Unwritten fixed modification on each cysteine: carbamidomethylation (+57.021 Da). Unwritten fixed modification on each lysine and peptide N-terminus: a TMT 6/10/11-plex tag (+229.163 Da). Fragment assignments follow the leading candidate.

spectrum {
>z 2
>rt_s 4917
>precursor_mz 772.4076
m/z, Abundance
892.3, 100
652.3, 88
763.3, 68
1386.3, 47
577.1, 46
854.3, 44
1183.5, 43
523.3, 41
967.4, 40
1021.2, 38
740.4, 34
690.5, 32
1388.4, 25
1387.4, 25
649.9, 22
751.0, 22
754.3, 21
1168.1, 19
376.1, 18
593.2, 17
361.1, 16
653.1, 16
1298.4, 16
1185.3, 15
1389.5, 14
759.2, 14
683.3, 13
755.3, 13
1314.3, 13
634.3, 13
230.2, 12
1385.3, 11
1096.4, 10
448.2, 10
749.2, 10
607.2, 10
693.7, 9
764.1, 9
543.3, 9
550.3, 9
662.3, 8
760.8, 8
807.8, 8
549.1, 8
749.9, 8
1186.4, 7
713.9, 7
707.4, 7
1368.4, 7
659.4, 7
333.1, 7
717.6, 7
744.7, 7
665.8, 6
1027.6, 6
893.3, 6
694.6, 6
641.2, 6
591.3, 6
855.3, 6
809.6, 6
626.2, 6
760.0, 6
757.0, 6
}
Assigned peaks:
892.3,b6+
652.3,y3+
763.3,prec-H2O++
577.1,b3+
854.3,y5+
1183.5,y8+
523.3,y2+
967.4,y6+
376.1,y1+
361.1,b1+
653.1,y3+ isotope
759.2,b5-H2O+
634.3,y3-H2O+
1096.4,y7+
448.2,b2+
749.2,y4-H2O+ or a5+
549.1,a3+
333.1,a1+
893.3,b6+ isotope
855.3,y5+ isotope
760.0,b5-H2O+ isotope
Best hit: MSEISDEFK - near certain, 99%
Mods: only the fixed ones | Precursor error: +0.1 ppm | Share of listed intensity explained: 51% | Bond coverage: 7 of 8 | From protein: Coatomer subunit gamma-1 (Copg1, Q9QZE5) | Organism: Mus musculus | Termini: one end was not made by the enzyme | Residues the ladder does not order: S5-D6

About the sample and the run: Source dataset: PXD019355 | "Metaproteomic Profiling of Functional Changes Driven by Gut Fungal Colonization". Source species: Mus musculus. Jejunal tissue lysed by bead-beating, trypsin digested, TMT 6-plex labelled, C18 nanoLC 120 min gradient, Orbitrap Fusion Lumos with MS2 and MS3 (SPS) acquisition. Conditions of this sample: material: jejunal tissue. Proteolytic enzyme: trypsin. Instrument: Orbitrap Fusion Lumos (fragmentation by CID). Fragments were measured at unit resolution, so match them within 0.5 m/z.